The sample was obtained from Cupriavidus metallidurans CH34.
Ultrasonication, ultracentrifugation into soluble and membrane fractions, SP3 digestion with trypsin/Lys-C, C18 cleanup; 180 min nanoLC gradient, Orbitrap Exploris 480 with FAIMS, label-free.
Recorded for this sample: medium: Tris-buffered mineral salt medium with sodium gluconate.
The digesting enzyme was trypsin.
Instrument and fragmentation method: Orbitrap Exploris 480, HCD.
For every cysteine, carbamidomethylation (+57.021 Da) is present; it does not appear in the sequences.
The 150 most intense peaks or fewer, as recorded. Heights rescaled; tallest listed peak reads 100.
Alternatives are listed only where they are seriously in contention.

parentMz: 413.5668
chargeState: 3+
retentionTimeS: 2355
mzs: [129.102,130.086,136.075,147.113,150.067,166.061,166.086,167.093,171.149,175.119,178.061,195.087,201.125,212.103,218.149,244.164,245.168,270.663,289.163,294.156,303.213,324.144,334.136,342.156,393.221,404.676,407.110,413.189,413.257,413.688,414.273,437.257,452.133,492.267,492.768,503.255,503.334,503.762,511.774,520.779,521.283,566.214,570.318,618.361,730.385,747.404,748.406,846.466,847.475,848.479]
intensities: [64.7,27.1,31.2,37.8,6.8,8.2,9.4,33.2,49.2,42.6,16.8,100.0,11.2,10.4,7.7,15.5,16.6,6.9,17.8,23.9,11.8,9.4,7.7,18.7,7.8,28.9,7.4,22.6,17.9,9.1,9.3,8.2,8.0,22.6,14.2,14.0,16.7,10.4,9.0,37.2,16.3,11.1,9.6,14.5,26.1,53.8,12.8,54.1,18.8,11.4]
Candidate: VVGHVEDSIKR (firm)
Formula: C53H91N17O17
Precursor mass error: +0.6 ppm
Explained intensity: 43%
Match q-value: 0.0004
Source protein: Sulfate adenylyltransferase subunit 2 (cysD, Q1LJJ0)
Species: Cupriavidus metallidurans
Observed mass: 1237.679 Da
Peak labels: 171.149 is a2, 175.119 is y1, 294.156 is internal VGH, 303.213 is y2, 393.221 is b4, 492.267 is y8²⁺, 492.768 is y8²⁺+i, 503.334 is y4, 511.774 is y9-H2O²⁺, 520.779 is y9²⁺, 521.283 is y9²⁺+i, 570.318 is y10²⁺, 618.361 is y5, 730.385 is y6-NH3, 747.404 is y6, 748.406 is y6+i, 846.466 is y7, 847.475 is y7+i, 848.479 is y7+2i